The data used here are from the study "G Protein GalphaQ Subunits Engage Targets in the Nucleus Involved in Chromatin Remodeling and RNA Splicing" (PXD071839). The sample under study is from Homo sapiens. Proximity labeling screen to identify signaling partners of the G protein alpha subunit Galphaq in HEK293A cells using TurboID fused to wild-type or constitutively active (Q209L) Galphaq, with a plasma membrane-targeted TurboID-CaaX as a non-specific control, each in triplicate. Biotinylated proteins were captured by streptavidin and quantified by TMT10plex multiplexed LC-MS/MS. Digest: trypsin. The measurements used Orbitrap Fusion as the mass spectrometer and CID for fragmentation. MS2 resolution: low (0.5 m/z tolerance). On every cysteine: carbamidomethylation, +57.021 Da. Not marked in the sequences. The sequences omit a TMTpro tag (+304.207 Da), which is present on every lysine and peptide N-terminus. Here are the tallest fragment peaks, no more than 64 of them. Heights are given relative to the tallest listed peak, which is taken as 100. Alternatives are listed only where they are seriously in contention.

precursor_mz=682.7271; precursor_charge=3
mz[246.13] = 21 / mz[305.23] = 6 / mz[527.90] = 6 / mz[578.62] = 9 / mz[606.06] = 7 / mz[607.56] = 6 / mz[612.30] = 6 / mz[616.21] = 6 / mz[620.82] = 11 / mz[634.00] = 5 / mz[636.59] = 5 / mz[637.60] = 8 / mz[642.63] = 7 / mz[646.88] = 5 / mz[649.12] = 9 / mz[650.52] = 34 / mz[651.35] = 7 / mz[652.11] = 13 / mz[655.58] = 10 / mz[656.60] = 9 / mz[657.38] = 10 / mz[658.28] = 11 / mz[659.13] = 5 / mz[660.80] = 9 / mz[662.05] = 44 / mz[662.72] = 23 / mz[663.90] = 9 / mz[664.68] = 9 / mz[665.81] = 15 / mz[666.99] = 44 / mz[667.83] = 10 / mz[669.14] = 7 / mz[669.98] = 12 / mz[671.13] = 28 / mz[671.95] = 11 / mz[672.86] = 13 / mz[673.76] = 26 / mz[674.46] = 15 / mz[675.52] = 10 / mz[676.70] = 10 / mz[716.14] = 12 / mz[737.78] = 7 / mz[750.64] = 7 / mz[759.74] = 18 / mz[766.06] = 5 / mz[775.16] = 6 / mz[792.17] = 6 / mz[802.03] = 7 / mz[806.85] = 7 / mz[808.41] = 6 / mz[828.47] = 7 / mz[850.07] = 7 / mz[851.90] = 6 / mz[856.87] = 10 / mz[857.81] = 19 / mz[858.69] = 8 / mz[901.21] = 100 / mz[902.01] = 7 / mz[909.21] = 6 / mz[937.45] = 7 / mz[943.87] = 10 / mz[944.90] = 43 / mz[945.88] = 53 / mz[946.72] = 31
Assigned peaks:
* 246.13 = y2
* 527.90 = b4++
* 578.62 = b5++
* 616.21 = y6
* 652.11 = b6++
* 655.58 = y12++
* 716.14 = b7++
* 759.74 = b8++
* 901.21 = b11++
Call: KFGLTFQSPADAR
Reliability: 90%
Other candidates: none
Modified residues: only the fixed ones; Theoretical neutral mass: 2045.1555 Da; Precursor error: +1.9 ppm; Backbone bonds with an ion: 7 of 12; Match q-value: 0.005; Neutral mass: 2045.159 Da